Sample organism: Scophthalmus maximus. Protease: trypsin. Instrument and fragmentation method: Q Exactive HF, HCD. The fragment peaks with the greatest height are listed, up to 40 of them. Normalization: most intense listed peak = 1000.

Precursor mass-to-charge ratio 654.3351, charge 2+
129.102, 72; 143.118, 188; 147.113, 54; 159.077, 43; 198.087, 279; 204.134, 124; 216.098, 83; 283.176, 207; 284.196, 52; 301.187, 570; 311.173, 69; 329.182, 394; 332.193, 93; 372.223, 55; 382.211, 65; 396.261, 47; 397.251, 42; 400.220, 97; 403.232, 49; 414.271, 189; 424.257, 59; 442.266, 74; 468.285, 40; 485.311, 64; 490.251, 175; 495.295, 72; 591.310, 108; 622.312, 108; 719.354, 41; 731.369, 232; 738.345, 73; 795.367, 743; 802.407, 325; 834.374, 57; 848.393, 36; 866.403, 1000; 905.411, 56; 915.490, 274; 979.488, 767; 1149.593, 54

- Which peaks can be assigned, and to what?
  y1-H2O 129.102; y1 147.113; b2 159.077; b3-H2O 198.087; y2 204.134; b3 216.098; internal GII 284.196; a4 301.187; b4-H2O 311.173; b4 329.182; y3 332.193; y4 403.232; a5 414.271; b5-H2O 424.257; b5 442.266; y10++ 490.251; b6-H2O 495.295; y6 591.310; y8-CH4SO 731.369; y7 738.345; y8 795.367; y9-CH4SO 802.407; y9-H2O 848.393; y9 866.403; y10-CH4SO 915.490; y10 979.488; y12 1149.593

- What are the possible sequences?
  GTGIIAGM[Oxidation]TSAQGK (0.99)

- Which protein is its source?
  Desmoplakin-like (F2P81_000545, A0A6A4TXT8), residues 1903 to 1916; number of other genes with the same peptide: 2.

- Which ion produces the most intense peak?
  m/z 866.403 represents y9, namely the last 9 residues (AGMTSAQGK), charge 1+.